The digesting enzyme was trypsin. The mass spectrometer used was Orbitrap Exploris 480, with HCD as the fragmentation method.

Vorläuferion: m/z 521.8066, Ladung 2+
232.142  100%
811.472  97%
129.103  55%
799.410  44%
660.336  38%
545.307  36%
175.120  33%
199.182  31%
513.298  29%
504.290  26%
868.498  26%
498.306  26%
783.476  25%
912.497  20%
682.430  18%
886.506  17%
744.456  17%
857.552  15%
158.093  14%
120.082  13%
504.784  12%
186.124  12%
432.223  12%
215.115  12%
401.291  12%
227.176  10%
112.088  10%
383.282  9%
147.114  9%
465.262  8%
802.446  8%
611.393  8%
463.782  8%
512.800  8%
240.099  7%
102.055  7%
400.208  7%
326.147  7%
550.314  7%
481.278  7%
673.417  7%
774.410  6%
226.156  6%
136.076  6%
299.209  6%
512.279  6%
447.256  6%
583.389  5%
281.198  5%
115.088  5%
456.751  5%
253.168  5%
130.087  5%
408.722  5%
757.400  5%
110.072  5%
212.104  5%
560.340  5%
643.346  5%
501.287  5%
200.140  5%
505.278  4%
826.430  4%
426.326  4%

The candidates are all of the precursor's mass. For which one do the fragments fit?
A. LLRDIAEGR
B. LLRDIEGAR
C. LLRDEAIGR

A, that is, LLRDIAEGR. Count of matched b and y ions: 14 for A, 11 for B and 11 for C.

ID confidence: 99%
Labelled peaks: 232.142 [y2]; 811.472 [b7]; 799.410 [y7-NH3]; 660.336 [y6]; 545.307 [y5]; 175.120 [y1]; 199.182 [a2]; 513.298 [precursor-NH3^2+]; 868.498 [b8]; 498.306 [b4]; 783.476 [a7]; 912.497 [y8-NH3]; 682.430 [b6]; 158.093 [y1-NH3]; 432.223 [y4]; 215.115 [y2-NH3]; 227.176 [b2]; 112.088 [R-NH3 immonium]; 383.282 [b3]; 465.262 [y8^2+]; 611.393 [b5]; 512.800 [precursor-H2O^2+]; 102.055 [E immonium]; 400.208 [y7-NH3^2+]; 481.278 [b4-NH3]; 456.751 [y8-NH3^2+]; 408.722 [y7^2+]
Probable co-eluting peptide: GKLALIATQK, charge 2, m/z 521.84; its peaks: 147.114 [y1]; 186.124 [b2]; 299.209 [b3]; 447.256 [y4]; 560.340 [y5]; 857.552 [y8]